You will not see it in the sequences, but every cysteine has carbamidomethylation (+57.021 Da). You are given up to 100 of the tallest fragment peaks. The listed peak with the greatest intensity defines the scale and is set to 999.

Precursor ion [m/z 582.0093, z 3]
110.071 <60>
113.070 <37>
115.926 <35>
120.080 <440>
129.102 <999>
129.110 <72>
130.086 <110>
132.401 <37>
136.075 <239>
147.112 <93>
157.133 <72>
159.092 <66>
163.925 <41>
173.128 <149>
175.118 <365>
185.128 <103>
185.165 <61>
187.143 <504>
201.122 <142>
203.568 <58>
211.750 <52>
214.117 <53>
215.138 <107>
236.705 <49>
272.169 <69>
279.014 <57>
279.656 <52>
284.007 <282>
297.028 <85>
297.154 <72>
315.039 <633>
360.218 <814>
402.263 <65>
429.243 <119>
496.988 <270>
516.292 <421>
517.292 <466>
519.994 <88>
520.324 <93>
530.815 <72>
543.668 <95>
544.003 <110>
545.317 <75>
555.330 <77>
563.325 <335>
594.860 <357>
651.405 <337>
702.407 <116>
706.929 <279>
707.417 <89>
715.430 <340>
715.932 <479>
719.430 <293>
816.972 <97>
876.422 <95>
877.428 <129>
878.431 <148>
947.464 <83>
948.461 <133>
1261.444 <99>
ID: DAKQIKIIDFGLARR
Match confidence: very high, 99%
Modifications: none | Elemental formula: C78H134N24O21 | Mass error: -5.4 ppm | Protein match: Myosin light chain kinase family member 4 (MYLK4, Q86YV6) | Protein positions: 239-253 | Protein's organism: Homo sapiens | Neutral mass: 1743.006 Da | Order not shown by the fragments: A2-K3, I7-D9, F10-L12
Fragment assignments:
| m/z | ion |
|---|---|
| 120.080 | imm. F |
| 175.118 | y1 |
| 297.154 | b3-H2O |
| 360.218 | y6^2 |
| 402.263 | y3 |
| 530.815 | y9^2 |
| 543.668 | y14^3 |
| 544.003 | y14^3 13C |
| 555.330 | y5-NH3 |
| 594.860 | y10^2 |
| 651.405 | y11^2 |
| 702.407 | y6-NH3 |
| 706.929 | y12-NH3^2 |
| 707.417 | b13^2 |
| 715.430 | y12^2 |
| 715.932 | y12^2 13C |
| 719.430 | y6 |

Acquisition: The biological material was derived from Homo sapiens. Digestion was done with trypsin. Precursors were fragmented using HCD.